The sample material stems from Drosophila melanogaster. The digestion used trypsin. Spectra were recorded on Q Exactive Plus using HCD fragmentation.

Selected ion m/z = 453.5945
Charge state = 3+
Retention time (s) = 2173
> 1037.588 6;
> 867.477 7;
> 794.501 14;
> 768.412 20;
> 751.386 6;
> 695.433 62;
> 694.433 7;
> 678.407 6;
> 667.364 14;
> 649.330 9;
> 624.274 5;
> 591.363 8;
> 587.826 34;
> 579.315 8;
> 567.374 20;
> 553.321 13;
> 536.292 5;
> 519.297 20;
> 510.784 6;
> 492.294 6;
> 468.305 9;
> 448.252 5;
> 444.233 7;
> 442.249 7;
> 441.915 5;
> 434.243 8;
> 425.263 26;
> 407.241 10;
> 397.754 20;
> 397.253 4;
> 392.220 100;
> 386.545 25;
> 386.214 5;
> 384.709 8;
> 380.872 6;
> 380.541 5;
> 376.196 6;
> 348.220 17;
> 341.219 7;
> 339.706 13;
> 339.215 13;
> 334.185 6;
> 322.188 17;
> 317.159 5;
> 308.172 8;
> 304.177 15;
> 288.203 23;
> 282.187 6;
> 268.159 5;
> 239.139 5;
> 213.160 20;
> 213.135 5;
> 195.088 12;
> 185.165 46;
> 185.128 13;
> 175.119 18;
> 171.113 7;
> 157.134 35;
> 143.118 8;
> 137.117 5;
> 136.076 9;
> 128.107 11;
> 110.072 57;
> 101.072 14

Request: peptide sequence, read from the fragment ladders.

Neutral mass 1357.762 Da (precursor m/z 453.5945, 3+).

Series: y; read from: C-terminus; start: water plus a proton (19.018):
y1 175.119: +156.101 = R
y2 288.203: +113.084 = L/I
y3 425.263: +137.060 = H
y4 553.321: +128.058 = Q
y5 667.364: +114.043 = N
y6 768.412: +101.048 = T
y7 867.477: +99.065 = V
y9 1037.588: +170.111 = a mass that would fit A + V, or G + L/I
From the last y ion to the intact peptide (MH+): 321.18 = a gap that this step does not resolve

b ions, from the N-terminus, starting at a proton (1.007):
b2 185.128: +184.121 = a mass that would fit A + L/I
b3 322.188: +137.060 = H
b5 492.294: +170.106 = a mass that would fit A + V, or G + L/I
b6 591.363: +99.069 = V

Combined: [184.121]H[170.106]VTNQHLR. These steps give only the mass of each gap. L stands for leucine or isoleucine, which have the same mass.

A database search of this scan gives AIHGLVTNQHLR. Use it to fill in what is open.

184.121: AI, 184.121 by calculation
170.106: GL, 170.106 by calculation
Whole peptide: calculated 1357.758 Da, measured 1357.762.

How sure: secure, 99%
Ions assigned: 392.220 (y(10)+++) | 110.072 (H immonium) | 185.165 (internal-LV-CO) | 157.134 (a(2)) | 587.826 (y(10)++) | 425.263 (y(3)) | 288.203 (y(2)) | 213.160 (internal-LV) | 519.297 (y(9)++) | 768.412 (y(6)) | 175.119 (y(1)) | 322.188 (b(3)) | 304.177 (b(3)-H2O) | 101.072 (Q immonium) | 667.364 (y(5)) | 553.321 (y(4)) | 185.128 (b(2)) | 195.088 (internal-HG) | 407.241 (internal-HGLV) | 434.243 (y(7)++) | 384.709 (y(6)++) | 308.172 (internal-IHG) | 591.363 (b(6)) | 143.118 (internal-GL-CO) | 579.315 (y(10)-NH3++) | 171.113 (internal-GL) | 867.477 (y(7)) | 1037.588 (y(9)) | 751.386 (y(6)-NH3) | 376.196 (y(6)-NH3++) | 510.784 (y(9)-NH3++) | 492.294 (b(5)) | 334.185 (y(5)++) | 213.135 (y(3)++) | 536.292 (b(10)++)